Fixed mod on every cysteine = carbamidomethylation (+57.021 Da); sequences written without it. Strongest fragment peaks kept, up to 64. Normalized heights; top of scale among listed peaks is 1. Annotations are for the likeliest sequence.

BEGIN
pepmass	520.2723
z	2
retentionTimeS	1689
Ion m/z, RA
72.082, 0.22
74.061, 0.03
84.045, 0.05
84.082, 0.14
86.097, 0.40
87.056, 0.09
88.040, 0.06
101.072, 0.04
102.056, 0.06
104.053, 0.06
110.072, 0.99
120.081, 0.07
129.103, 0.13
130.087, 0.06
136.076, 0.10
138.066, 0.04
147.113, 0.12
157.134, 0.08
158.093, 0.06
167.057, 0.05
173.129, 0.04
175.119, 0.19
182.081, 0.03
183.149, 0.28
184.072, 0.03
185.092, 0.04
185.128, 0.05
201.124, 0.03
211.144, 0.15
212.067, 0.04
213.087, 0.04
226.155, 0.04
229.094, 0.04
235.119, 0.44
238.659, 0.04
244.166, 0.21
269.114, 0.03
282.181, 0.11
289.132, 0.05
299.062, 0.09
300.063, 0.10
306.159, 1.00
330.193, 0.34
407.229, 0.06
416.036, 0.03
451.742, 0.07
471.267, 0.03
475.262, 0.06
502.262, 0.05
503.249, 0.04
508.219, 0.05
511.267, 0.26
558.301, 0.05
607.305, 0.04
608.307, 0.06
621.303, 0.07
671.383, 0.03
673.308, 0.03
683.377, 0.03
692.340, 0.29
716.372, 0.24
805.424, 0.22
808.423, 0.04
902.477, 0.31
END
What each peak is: 175.119 y1, 306.159 y2, 508.219 y4, 621.303 y5, 692.340 y6, 805.424 y7, 902.477 y8, 451.742 y8++, 235.119 b2, 158.093 y1-NH3, 289.132 y2-NH3, 330.193 b3-H2O, 716.372 b7-H2O, 511.267 precursor-H2O++, 157.134 int. LA-CO, 173.129 int. IS-CO, 183.149 int. PL-CO, 185.128 int. LA, 201.124 int. IS, 211.144 int. PL, 282.181 int. PLA, 86.097 imm. L/I, 88.040 imm. D, 104.053 imm. M, 110.072 imm. H
ID: HPLAISDMR
Est. probability: 99%
Next best: none
PTMs: none
Formula: C44H74N14O13S
Error: +1.9 ppm
Cleavages seen: 7 of 8
Protein match: DnaK family protein (MXAN_5159, Q1D211)
Protein's organism: Myxococcus xanthus
Precursor neutral mass: 1038.530 Da
Residues whose order the peaks leave open: S6-D7

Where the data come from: The origin of the sample is Myxococcus xanthus DK 1622. Sample conditions: strain: DK1622 derivative. Protein cleavage by trypsin. Measured on Q Exactive.